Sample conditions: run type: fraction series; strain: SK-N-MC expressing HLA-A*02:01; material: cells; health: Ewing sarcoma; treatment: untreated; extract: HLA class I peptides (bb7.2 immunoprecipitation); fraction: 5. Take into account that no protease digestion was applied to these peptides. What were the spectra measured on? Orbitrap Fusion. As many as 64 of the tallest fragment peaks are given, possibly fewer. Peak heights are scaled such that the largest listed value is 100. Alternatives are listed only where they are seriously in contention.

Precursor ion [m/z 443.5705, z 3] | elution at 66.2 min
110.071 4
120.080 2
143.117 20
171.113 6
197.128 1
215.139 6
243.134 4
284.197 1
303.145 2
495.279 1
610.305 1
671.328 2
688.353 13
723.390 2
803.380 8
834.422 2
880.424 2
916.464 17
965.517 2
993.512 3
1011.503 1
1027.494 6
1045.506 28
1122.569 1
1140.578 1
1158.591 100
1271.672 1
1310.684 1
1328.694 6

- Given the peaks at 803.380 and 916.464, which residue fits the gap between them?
  The step is 113.084; leucine or isoleucine (L/I) has residue mass 113.084 and matches it.

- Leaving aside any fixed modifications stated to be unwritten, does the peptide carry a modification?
  Modifications to report: none.

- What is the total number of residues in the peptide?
  Number of residues: 11.

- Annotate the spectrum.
  303.145 is y(2) +HF; 688.353 is y(5) +QRT; 803.380 is y(6) +D; 916.464 is y(7) +L; 1045.506 is y(8) +E; 1158.591 is y(9) +L; 1271.672 is y(10) +L; 171.113 is b(2) +GL; 284.197 is b(3) +L; 671.328 is y(5)-NH3; 1027.494 is y(8)-H2O; 1140.578 is y(9)-H2O; 143.117 is a(2); 1328.694 is prec; 215.139 is internal LE-CO; 243.134 is internal LE; 110.071 is Imm-H; 120.080 is Imm-F

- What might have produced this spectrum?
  {"GLLELDQRTHF": "secure, 99%"}

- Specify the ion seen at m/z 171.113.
  The peak at m/z 171.113 is the ion b(2), which here means the first 2 residues (GL), charge 1+.

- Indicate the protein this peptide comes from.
  RAC-beta serine/threonine-protein kinase (AKT2, P31751), residues 460 to 470.

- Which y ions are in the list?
  y2, y5, y6, y7, y8, y9 and y10.